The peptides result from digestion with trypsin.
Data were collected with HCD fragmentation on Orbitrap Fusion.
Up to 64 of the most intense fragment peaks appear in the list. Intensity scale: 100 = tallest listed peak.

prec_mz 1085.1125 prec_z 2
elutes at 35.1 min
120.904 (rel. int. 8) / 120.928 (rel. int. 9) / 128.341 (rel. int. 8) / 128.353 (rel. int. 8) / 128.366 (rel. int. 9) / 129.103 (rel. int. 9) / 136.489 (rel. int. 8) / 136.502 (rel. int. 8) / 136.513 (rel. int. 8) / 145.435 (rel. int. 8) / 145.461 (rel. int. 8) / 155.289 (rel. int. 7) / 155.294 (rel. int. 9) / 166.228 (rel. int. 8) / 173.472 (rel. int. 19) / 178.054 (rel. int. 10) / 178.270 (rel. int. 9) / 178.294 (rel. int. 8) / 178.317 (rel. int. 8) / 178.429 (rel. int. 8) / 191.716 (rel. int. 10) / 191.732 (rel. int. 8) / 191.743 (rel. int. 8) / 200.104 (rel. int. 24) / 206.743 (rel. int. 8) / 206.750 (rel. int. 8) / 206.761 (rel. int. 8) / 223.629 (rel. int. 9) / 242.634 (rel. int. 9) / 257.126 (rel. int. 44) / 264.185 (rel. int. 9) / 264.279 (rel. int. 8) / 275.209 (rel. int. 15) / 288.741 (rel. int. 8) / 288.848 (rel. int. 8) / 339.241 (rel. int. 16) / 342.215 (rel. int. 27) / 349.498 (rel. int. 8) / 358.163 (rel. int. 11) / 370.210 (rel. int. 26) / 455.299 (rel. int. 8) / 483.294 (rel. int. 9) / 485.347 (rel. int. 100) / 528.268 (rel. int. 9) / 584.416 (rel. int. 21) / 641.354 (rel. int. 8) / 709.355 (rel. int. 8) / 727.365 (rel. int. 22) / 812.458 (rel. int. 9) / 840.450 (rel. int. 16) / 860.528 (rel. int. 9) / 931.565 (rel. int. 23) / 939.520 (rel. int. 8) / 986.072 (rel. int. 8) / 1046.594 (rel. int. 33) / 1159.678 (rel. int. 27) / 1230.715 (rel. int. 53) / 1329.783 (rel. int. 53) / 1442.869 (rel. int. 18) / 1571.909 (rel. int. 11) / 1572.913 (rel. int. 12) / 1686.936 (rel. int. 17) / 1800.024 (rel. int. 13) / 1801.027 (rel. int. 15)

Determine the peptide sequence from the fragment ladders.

The precursor sits at m/z 1085.1125 with charge 2+, so the neutral mass is 2168.210 Da.

y ladder, starting at 19.018 for water plus a proton, read from the C-terminus:
y2 275.209: +256.191 = maybe K + K
y4 485.347: +210.138 = possibly L/I + P
y5 584.416: +99.069 = V
y7 860.528: +276.112 = possibly E + F
y8 931.565: +71.037 = A
y9 1046.594: +115.029 = D
y10 1159.678: +113.084 = L/I
y11 1230.715: +71.037 = A
y12 1329.783: +99.068 = V
y13 1442.869: +113.086 = L/I
y14 1571.909: +129.040 = E
y15 1686.936: +115.027 = D
y16 1800.024: +113.088 = L/I
Last y ion to MH+: 369.19 = unidentified residues

Start at 1.007 (a proton) and follow the b series from the N-terminus:
b2 200.104: +199.097 = possibly A + Q
b3 257.126: +57.022 = G
b4 370.210: +113.084 = L/I
b5 483.294: +113.084 = L/I
b7 727.365: +244.071 = possibly D + E, or M(+15.99) + P
b8 840.450: +113.085 = L/I
b9 939.520: +99.070 = V

These steps get as far as [199.097]GLLDELVALDA[276.112]V[210.138][256.191], leaving the gaps open. L = Leu or Ile.

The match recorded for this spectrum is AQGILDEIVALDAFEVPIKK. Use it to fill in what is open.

199.097: AQ, 199.096 by calculation
276.112: FE, 276.111 by calculation
210.138: PI, 210.137 by calculation
256.191: KK, 256.190 by calculation
Total: 2168.209 Da calculated, 2168.210 Da from the precursor.

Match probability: 0.99
Peak assignments: 275.209 (y_2) | 485.347 (y_4) | 584.416 (y_5) | 860.528 (y_7) | 931.565 (y_8) | 1046.594 (y_9) | 1159.678 (y_10) | 1230.715 (y_11) | 1329.783 (y_12) | 1442.869 (y_13) | 1571.909 (y_14) | 1686.936 (y_15) | 1800.024 (y_16) | 200.104 (b_2) | 257.126 (b_3) | 370.210 (b_4) | 483.294 (b_5) | 727.365 (b_7) | 840.450 (b_8) | 939.520 (b_9) | 129.103 (y_1-H2O) | 709.355 (b_7-H2O) | 342.215 (a_4) | 455.299 (a_5) | 812.458 (a_8) | 339.241 (internal-PIK) | 358.163 (internal-LDE) | 1572.913 (y_14 isotope) | 1801.027 (y_16 isotope)